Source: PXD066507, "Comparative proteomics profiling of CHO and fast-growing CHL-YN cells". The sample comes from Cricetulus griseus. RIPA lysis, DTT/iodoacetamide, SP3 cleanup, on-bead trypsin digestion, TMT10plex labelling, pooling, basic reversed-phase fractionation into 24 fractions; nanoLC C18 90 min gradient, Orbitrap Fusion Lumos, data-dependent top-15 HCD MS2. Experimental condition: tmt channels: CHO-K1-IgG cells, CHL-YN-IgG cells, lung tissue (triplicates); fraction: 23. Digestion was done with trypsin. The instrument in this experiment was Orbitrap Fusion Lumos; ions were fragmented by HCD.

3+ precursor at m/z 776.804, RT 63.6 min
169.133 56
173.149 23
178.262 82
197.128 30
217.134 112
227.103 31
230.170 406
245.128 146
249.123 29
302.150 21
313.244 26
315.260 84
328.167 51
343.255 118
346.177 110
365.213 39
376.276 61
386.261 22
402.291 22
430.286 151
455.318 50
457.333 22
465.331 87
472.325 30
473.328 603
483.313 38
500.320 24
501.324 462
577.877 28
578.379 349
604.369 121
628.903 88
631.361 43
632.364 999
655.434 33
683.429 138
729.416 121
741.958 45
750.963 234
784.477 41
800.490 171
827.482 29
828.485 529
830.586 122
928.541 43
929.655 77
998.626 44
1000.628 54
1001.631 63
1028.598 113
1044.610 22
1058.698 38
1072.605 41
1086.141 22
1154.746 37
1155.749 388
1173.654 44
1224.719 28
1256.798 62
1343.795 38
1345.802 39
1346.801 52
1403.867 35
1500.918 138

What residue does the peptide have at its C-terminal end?
The residue is lysine (K).

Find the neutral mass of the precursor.
First m/z − 1.00728, then × 3: 2327.390 Da.

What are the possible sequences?
[TMT6plex]-LSAMPVPFTPEVK[TMT6plex]PK[TMT6plex]
Probability correct: 99%

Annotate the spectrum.
169.13  PV-CO internal
197.13  PV internal
217.13  PF-CO internal
227.10  PE internal
230.17  intact tag
245.13  PF internal
249.12  FT internal
315.26  a1+
328.17  MPV internal
343.26  b1+
346.18  PFT internal
376.28  y1+
402.29  a2+
430.29  b2+
455.32  y2-H2O+
457.33  VK[TMT6plex] internal
465.33  y4++
473.33  y2+
483.31  b3-H2O+
501.32  b3+
578.38  y6++
604.37  a4+
628.90  y7++
632.36  b4+
683.43  PEVK[TMT6plex] internal
729.42  b5+
741.96  y9-H2O++
750.96  y9++
800.49  y10++
828.49  b6+
830.59  y3+
928.54  b13++
929.66  y4+
1044.61  a8+
1058.70  y5+
1072.61  b8+
1155.75  y6+
1173.65  b9+
1256.80  y7+
1403.87  y8+
1500.92  y9+

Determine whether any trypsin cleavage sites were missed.
None were missed.